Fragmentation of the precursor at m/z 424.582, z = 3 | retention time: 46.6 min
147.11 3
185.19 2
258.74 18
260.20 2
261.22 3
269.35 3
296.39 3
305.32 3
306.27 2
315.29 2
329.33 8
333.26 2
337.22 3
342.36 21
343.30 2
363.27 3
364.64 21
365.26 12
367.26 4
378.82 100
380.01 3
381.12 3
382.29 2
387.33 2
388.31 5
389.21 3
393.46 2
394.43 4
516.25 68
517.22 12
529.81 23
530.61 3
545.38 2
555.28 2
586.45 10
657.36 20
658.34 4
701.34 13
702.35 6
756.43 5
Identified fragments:
y6 657.36
y6^2 329.33
y7 756.43
y7^2 378.82
b5 516.25
b5^2 258.74
b8-H2O^2 363.27
b5+i 517.22
y6+i 658.34
Suggested sequence: VMVEGVGARVVR [0.25]
Observed mass: 1270.724 Da

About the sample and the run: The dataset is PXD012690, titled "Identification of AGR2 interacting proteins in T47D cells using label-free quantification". This sample is of Homo sapiens origin. Sample details: strain: T47D; material: cell lysate pull-down eluate; medium: DMEM high glucose with 10% fetal bovine serum. Protein cleavage by trypsin. Instrument: LTQ Orbitrap Velos, CID. Expect fragment mass errors of up to 0.5 m/z.